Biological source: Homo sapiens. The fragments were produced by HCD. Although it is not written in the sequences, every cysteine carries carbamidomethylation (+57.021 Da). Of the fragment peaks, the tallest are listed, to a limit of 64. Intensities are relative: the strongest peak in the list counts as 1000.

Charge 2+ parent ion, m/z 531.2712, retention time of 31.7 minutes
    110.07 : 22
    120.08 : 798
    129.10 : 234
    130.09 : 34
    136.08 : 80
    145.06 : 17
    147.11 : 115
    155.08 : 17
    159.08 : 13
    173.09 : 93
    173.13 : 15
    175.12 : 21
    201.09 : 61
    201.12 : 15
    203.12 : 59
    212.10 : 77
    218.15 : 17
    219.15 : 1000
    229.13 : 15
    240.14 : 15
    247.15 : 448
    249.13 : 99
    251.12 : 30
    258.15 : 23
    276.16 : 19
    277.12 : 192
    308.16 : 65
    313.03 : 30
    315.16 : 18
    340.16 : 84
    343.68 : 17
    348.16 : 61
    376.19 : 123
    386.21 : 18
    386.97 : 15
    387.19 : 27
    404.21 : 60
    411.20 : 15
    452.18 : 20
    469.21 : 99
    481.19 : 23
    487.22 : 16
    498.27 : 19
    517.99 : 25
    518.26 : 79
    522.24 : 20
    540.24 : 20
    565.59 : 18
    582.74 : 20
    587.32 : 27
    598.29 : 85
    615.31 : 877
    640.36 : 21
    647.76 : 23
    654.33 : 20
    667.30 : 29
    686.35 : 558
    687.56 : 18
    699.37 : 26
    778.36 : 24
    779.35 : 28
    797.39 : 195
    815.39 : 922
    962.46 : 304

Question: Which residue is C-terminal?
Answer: That is lysine (K).

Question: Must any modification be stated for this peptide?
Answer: None.

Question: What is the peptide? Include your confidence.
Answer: VFEAPNQEK (0.99)

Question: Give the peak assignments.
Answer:
219.15  a2
815.39  y7
615.31  y5
120.08  immonium F
686.35  y6
247.15  b2
962.46  y8
129.10  y1-H2O
797.39  y7-H2O
277.12  int(FE)
376.19  b3
147.11  y1
469.21  int(PNQE)
249.13  int(FE-CO)
173.09  int(EA-CO)
598.29  y5-NH3
340.16  int(PNQ)
518.26  y4
212.10  int(PN)
308.16  y5(2+)
201.09  int(EA)
348.16  int(FEA)
404.21  y3
130.09  y1-NH3
251.12  y4-NH3(2+)
387.19  y3-NH3
258.15  y2-H2O
276.16  y2
386.21  y3-H2O
343.68  y6(2+)
411.20  int(APNQ)
229.13  b2-H2O

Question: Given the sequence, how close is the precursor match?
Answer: Calculated m/z 531.2667 implies an error of +8.4 ppm.

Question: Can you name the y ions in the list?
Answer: y1, y2, y3, y4, y5, y6, y7 and y8.

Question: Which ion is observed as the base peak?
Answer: m/z 219.15 is labelled a2, which refers to the first 2 residues (VF), charge 1+, minus CO.

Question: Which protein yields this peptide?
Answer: Proliferating cell nuclear antigen (PCNA, P12004), residues 102 to 110.